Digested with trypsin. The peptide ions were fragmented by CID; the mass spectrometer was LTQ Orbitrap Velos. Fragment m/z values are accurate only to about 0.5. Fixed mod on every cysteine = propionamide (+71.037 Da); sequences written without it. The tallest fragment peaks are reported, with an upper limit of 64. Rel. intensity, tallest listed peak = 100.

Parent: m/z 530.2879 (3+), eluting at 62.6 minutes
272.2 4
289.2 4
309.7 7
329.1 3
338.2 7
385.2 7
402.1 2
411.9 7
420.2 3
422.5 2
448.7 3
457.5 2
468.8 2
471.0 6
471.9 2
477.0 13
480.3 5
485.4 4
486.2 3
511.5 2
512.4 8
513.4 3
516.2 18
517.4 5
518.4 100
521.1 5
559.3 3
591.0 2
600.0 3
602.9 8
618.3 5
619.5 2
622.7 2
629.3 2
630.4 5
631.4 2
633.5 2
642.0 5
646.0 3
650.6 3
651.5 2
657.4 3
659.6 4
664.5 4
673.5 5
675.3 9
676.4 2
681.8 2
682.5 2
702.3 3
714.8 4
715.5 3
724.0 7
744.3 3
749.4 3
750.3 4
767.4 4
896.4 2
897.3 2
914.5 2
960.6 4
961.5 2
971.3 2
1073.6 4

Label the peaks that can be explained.
m/z 272.2: y2
m/z 385.2: y3
m/z 744.3: y6
m/z 480.3: y8^2
m/z 681.8: y12^2
m/z 559.3: b5
m/z 630.4: b6
m/z 960.6: b9
m/z 1073.6: b10
m/z 602.9: b11^2
m/z 516.2: y4 or y9^2
m/z 631.4: b6+i
m/z 961.5: b9+i

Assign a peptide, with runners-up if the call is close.
LINAFASQDLMLPR
Match confidence: confident, 99%

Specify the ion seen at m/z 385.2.
The signal at m/z 385.2 corresponds to y3, namely the last 3 residues (LPR), charge 1+.

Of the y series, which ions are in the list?
y2, y3, y6, y8 and y12.

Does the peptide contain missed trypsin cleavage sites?
None were missed.

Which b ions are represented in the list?
b5, b6, b9, b10 and b11.